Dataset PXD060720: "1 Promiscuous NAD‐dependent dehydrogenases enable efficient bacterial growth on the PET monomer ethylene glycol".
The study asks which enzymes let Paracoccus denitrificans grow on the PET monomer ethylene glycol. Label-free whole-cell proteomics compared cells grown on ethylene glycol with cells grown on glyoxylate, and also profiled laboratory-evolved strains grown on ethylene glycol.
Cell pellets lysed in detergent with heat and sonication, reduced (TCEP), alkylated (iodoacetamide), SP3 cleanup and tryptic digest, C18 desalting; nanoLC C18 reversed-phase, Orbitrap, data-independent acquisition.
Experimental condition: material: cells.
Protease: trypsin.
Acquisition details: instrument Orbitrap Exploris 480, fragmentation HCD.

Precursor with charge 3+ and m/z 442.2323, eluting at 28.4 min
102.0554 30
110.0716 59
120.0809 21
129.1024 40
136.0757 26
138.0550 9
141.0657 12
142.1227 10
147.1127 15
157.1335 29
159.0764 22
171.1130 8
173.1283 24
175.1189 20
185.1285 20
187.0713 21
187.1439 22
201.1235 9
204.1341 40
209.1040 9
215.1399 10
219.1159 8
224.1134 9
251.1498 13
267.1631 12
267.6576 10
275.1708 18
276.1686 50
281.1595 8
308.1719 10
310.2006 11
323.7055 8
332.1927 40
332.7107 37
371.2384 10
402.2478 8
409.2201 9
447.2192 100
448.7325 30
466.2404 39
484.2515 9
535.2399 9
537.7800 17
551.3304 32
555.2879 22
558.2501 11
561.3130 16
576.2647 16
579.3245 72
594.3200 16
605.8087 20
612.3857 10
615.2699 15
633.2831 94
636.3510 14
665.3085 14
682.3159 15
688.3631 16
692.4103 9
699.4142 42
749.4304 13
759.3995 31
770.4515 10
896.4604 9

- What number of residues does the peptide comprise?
  The peptide is 14 residues long.

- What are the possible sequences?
  GTIHGIIGEN[+0.9840]GAGK, 99%

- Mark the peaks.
  102.0554 = Imm-E | 110.0716 = Imm-H | 129.1024 = y1-H2O+ | 141.0657 = b2-H2O+ | 147.1127 = y1+ | 159.0764 = b2+ | 171.1130 = int GI | 187.0713 = int GE | 187.1439 = int TI-CO | 204.1341 = y2+ | 215.1399 = int TI | 224.1134 = y5++ | 251.1498 = int IH | 275.1708 = y3+ | 281.1595 = b6-H2O++ | 308.1719 = int IHG | 332.1927 = y4+ | 409.2201 = b4+ | 447.2192 = y5+ | 466.2404 = b5+ | 551.3304 = a6+ | 558.2501 = y6-H2O+ | 561.3130 = b6-H2O+ | 576.2647 = y6+ | 579.3245 = b6+ | 615.2699 = y7-H2O+ | 633.2831 = y7+ | 692.4103 = b7+ | 749.4304 = b8+

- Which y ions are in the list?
  y1, y2, y3, y4, y5, y6 and y7.

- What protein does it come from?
  Nucleoside ABC transporter ATP-binding protein (Pden_0527, A1AZE5), residues 38 to 51.

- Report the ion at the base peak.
  The peak at m/z 447.2192 is y5+: the last 5 residues (NGAGK), charge 1+.